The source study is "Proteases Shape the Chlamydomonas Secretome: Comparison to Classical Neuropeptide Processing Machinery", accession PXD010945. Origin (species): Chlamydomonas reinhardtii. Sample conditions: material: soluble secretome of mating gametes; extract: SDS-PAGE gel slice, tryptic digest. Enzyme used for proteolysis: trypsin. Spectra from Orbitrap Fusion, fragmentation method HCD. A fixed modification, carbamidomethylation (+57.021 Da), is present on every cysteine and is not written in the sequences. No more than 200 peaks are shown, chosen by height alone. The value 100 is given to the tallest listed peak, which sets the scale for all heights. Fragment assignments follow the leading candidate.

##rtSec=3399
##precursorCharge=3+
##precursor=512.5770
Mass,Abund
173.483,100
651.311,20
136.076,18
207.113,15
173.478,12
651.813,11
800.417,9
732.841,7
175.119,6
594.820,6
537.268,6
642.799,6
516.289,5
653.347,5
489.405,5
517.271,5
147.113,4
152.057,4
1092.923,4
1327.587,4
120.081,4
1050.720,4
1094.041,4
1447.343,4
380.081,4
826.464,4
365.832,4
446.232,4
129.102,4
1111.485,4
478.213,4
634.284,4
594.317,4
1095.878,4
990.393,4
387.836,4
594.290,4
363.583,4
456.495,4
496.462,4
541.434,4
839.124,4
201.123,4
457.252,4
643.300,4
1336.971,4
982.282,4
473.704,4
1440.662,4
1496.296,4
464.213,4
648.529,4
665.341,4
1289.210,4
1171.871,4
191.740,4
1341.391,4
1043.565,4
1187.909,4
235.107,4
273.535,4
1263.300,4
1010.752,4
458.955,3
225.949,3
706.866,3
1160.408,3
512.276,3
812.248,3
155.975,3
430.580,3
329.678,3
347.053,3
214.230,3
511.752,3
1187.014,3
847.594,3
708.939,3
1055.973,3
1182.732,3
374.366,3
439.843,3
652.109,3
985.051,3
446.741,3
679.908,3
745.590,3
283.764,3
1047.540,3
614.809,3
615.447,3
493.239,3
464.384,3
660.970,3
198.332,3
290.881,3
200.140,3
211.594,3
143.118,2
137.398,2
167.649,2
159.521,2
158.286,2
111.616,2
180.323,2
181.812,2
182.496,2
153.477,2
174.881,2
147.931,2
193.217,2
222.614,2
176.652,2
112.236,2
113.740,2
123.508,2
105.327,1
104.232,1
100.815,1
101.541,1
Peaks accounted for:
  651.311 y10^2
  136.076 Imm-Y
  207.113 a2
  651.813 y10^2 isotope
  800.417 y6
  732.841 y11^2
  175.119 y1
  537.268 y8^2
  642.799 y10-NH3^2
  516.289 y4
  653.347 y5
  120.081 Imm-F
  594.290 y9^2
  457.252 y7^2
  643.300 y10-NH3^2 isotope
  235.107 b2
Top hit: AYNNCLFHNVQR
How sure: 0.99
Alternatives: none found
Mods: only the fixed ones
Formula: C66H98N22O19S
Calculated mass: 1534.7099 Da
Cleavages seen: 9 of 11
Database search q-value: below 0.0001
Organism: Chlamydomonas reinhardtii
Measured neutral mass: 1534.709 Da